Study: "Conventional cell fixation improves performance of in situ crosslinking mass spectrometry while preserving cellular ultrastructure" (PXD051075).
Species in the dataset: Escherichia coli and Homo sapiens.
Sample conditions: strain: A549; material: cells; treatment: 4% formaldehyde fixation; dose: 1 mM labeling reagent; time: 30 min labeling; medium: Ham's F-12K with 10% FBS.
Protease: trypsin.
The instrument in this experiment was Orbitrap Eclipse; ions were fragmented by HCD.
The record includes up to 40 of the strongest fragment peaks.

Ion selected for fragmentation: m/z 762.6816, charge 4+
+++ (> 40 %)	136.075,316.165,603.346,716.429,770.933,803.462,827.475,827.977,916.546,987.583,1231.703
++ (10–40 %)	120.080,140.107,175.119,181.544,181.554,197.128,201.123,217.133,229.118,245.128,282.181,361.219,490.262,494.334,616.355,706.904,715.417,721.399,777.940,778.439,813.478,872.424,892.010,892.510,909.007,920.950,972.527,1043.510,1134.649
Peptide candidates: not identified
Neutral mass: 3046.697 Da